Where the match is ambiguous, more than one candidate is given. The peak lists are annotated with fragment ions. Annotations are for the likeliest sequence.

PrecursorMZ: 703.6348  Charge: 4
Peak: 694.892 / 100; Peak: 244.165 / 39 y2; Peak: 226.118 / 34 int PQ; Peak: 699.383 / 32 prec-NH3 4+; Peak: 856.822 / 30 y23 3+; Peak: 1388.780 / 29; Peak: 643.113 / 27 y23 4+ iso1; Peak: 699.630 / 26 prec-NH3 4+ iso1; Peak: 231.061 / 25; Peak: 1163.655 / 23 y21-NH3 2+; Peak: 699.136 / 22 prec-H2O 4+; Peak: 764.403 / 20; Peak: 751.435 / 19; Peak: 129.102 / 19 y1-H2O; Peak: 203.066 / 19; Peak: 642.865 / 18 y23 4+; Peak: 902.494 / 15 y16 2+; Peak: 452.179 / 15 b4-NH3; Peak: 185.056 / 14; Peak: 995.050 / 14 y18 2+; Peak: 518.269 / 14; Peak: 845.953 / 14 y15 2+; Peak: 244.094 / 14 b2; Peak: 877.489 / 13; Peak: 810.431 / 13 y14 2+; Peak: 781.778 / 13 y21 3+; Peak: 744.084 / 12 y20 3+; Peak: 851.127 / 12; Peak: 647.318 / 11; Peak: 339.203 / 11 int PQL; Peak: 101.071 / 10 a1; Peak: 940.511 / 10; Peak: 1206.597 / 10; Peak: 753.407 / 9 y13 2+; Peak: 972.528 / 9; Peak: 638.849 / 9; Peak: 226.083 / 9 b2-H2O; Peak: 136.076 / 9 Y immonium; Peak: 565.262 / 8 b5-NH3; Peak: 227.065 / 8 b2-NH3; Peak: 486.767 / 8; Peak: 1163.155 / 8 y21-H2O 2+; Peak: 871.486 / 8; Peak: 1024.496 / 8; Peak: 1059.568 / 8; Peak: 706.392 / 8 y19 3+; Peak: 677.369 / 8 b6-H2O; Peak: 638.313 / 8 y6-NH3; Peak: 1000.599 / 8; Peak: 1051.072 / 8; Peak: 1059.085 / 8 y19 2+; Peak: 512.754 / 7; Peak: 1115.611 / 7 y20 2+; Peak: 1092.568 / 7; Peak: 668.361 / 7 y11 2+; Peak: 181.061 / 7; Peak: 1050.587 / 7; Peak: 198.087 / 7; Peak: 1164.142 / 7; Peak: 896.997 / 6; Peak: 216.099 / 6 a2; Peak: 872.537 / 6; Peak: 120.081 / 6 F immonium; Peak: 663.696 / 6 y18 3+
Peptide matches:
#1 QDPQLIQGKLANGLTYFIRPNAEPK 90%
Mods: none
Chemical formula: C127H203N35O37
Theoretical neutral mass: 2810.5079 Da
Intensity explained: 55%
Species: Akkermansia muciniphila
Residues the ladder does not order: Q1-D2, P3-Q4, G8-K9, G13-L14, T15-E23, P24-K25

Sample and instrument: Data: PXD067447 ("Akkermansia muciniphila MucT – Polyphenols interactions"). In terms of species, the sample is from Akkermansia muciniphila ATCC BAA-835. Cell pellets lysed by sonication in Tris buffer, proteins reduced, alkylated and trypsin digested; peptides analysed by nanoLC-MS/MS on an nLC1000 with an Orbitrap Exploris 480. Recorded for this sample: strain: MucT (ATCC BAA-835); material: cells; medium: basal medium; treatment: vehicle control; time: 12 h. Protein cleavage by trypsin. The measurements used Orbitrap Exploris 480 as the mass spectrometer and HCD for fragmentation.